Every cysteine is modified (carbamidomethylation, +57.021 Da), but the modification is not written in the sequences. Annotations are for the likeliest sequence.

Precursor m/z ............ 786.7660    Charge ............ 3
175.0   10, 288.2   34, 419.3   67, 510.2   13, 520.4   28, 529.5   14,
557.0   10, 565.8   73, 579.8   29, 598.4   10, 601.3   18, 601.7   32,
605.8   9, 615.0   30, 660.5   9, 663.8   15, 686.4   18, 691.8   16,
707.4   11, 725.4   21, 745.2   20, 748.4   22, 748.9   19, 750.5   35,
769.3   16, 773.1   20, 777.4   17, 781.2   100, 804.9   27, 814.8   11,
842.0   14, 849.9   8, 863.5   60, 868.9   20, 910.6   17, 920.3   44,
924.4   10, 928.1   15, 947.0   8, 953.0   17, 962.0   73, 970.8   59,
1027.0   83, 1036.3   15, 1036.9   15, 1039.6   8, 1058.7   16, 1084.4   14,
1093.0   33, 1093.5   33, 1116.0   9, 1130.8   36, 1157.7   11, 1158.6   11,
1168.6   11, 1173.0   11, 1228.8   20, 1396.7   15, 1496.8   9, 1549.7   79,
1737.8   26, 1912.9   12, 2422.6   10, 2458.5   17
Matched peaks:
175.0,y1
288.2,y2
419.3,y3
520.4,y4
565.8,y10^2
579.8,b12^2
601.7,y11^2
605.8,b13-18^2
615.0,b13^2
660.5,b7
663.8,b14^2
686.4,y13^2
691.8,b15^2
748.4,b16^2
750.5,y6
804.9,b17^2
849.9,y16^2
863.5,y7
920.3,b19^2
928.1,y18^2
970.8,b20^2
1027.0,b21-18^2
1036.3,b21^2
1058.7,y21^2
1093.0,b22^2
1130.8,y10
1157.7,b12
1228.8,b13
Match: ELGGFGVNVNAVAPGLIETTMLR
P(correct): 99%
Elemental formula: C104H172N28O32S
Precursor mass error: +14.8 ppm
Explained intensity: 54%
Backbone bonds with an ion: 14 of 22
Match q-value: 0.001
Protein match: Beta-ketoacyl-ACP reductase (dnm_055550, A0A975BQT5)

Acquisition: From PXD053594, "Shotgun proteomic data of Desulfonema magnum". organism=Desulfonema magnum str. Montpellier. Cleavage enzyme: trypsin. Mass spectrometer: Bruker Daltonics amaZon series. Fragment m/z values are accurate only to about 0.5.